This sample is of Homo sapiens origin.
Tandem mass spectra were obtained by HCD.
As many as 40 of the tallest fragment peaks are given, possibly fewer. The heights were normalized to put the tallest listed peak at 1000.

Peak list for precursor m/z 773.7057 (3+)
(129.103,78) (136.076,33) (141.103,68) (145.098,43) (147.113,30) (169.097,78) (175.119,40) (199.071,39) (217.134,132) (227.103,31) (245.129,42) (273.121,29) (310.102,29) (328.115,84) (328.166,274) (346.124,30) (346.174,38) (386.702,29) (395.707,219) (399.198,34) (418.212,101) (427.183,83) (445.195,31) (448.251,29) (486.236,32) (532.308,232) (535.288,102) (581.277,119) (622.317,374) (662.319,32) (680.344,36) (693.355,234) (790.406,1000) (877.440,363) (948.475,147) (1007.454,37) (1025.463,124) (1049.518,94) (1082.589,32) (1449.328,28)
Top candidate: IGSAHN(+0.98)RSAMPFTASPASSTTAR
ID confidence: 0.85
Alternatives: anything else, probability 0.15
Error: -5.2 ppm
Share of listed intensity explained: 64%
Cleavages seen: 9 of 22
Protein: PDZ and LIM domain protein 1 (PDLIM1, O00151)
Location: 116-138
Species: Homo sapiens
Fragment matches:
(129.103,78)(none) (136.076,33)(none) (141.103,68)(PA-28 internal) (145.098,43)(none) (147.113,30)(none) (169.097,78)(PA internal) (175.119,40)(y1) (199.071,39)(none) (217.134,132)(PF-28 internal) (227.103,31)(none) (245.129,42)(PF internal) (273.121,29)(none) (310.102,29)(none) (328.115,84)(none) (328.166,274)(none) (346.124,30)(none) (346.174,38)(none) (386.702,29)(y8-18^2) (395.707,219)(y8^2) (399.198,34)(none) (418.212,101)(none) (427.183,83)(none) (445.195,31)(none) (448.251,29)(y4) (486.236,32)(none) (532.308,232)(none) (535.288,102)(y5) (581.277,119)(none) (622.317,374)(y6) (662.319,32)(none) (680.344,36)(none) (693.355,234)(y7) (790.406,1000)(y8) (877.440,363)(y9) (948.475,147)(y10) (1007.454,37)(none) (1025.463,124)(none) (1049.518,94)(y11) (1082.589,32)(none) (1449.328,28)(none)